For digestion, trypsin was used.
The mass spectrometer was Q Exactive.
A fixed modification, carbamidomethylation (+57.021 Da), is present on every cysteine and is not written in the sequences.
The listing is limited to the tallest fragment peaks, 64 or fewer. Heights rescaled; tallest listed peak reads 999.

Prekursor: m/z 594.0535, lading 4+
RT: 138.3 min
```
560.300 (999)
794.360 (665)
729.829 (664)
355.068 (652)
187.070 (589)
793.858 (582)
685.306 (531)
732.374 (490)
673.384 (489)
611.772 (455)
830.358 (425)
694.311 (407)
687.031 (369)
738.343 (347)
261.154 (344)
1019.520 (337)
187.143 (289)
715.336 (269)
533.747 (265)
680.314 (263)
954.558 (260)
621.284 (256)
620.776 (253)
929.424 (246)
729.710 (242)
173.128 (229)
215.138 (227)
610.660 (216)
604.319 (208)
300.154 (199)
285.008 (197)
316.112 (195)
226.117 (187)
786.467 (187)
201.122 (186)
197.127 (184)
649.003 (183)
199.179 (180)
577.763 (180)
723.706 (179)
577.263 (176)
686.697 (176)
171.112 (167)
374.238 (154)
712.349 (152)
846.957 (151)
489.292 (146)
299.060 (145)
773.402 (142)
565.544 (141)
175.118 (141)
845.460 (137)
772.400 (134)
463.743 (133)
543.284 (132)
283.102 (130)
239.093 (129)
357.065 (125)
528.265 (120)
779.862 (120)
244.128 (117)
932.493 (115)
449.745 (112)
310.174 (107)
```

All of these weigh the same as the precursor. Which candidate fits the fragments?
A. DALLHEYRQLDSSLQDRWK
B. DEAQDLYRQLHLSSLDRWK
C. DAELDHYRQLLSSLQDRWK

It is C, DAELDHYRQLLSSLQDRWK. Match counts for b and y ions: 9 for A, 4 for B and 13 for C.

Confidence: 99%
Fragment assignments:
- 187.07: b2
- 732.37: y5
- 687.03: y16 3+ M+1
- 1019.52: y8
- 729.71: y17 3+
- 610.66: y14 3+
- 604.32: y4
- 316.11: b3
- 649.00: y15 3+
- 686.70: y16 3+
- 712.35: b12-H2O 2+
- 846.96: y13 2+
- 489.29: y3
- 845.46: y6
- 932.49: y7
Another precursor seems to contribute: TRDVQDDVHSSFAQLLGELNK (4+, m/z 593.80): y2 261.15, y3 374.24, y5 560.30, y6 673.38, b6 715.34, y7 786.47, b7 830.36, b8 929.42